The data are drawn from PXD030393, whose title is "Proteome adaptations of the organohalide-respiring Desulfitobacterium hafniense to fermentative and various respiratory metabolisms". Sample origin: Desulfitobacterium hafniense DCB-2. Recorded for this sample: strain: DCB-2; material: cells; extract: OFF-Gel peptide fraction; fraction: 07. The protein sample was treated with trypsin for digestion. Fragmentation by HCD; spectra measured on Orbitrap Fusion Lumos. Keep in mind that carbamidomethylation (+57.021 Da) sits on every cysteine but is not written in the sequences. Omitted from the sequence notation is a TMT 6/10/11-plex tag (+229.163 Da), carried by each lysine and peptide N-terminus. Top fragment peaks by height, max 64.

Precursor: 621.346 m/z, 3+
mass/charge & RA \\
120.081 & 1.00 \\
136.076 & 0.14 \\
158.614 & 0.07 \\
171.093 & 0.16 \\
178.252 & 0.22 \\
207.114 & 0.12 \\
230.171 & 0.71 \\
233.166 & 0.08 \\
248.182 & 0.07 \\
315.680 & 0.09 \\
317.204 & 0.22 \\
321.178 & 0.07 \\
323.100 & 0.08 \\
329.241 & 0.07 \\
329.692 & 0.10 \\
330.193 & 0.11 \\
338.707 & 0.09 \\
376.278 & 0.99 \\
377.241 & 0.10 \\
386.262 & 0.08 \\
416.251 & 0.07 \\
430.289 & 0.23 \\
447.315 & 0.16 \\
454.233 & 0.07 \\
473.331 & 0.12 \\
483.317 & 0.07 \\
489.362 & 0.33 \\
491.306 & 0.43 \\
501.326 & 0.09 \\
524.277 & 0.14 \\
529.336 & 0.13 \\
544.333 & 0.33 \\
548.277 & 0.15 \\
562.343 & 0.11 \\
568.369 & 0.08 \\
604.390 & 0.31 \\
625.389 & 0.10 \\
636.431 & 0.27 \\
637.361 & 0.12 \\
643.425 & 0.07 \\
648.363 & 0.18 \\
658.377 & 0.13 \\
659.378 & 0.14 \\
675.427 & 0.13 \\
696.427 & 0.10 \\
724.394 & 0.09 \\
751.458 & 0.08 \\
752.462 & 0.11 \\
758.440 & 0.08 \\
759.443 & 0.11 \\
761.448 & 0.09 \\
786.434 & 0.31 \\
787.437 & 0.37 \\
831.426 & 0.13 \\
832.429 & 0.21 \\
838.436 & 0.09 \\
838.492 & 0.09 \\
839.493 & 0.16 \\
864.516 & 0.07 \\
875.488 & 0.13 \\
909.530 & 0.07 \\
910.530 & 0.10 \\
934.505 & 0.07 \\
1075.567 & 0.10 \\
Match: FM[Oxidation]LSNSATEFIK [99%]
Modified residues: oxidation on M2 | Chemical formula: C79[13C]8H138N16[15N]2O24S | Share of listed intensity explained: 34% | Cleavages seen: 8 of 11 | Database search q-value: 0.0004
Assigned peaks:
y1 376.278
y2 489.362
y3 636.431
b1 377.241
b2 524.277
b3 637.361
b4 724.394
b5 838.436
immonium F 120.081
tag ion 230.171